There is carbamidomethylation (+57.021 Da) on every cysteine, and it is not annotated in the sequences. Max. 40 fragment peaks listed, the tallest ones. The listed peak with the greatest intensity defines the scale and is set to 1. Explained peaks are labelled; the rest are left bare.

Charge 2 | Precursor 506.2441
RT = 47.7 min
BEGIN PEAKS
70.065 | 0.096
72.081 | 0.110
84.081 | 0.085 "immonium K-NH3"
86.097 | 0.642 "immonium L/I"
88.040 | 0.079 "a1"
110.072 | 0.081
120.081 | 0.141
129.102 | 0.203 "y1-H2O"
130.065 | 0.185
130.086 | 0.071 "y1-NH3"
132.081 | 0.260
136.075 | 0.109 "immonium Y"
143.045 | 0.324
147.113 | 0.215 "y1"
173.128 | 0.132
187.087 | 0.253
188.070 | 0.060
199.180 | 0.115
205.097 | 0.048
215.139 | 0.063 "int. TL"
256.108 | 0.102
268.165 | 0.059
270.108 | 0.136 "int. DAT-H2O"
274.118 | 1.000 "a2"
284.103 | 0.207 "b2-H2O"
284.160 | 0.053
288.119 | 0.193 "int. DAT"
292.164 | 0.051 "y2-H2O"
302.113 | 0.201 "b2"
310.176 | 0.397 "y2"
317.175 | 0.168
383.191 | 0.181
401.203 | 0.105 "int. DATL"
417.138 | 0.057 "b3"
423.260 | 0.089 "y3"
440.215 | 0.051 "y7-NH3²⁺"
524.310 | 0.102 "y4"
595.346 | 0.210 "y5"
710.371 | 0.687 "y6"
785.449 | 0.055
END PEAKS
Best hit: DWDATLYK
P(correct): 0.99
Competing matches: nothing close
PTMs: none
Monoisotopic mass: 1010.4709 Da
Precursor error: +2.7 ppm
Intensity explained: 67%
Bonds covered: 6 of 7
Taxon: Sordaria macrospora
Precursor neutral mass: 1010.474 Da

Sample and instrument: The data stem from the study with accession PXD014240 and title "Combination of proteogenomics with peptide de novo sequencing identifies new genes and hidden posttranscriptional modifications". The sample was sourced from Sordaria macrospora. Sample conditions: strain: R19027 (wild type); genotype: wild type; genome: PRJNA391581; material: mycelium; time: 7 days; medium: BMM liquid medium; method: trypsin digestion, pH 8. The digestion used trypsin.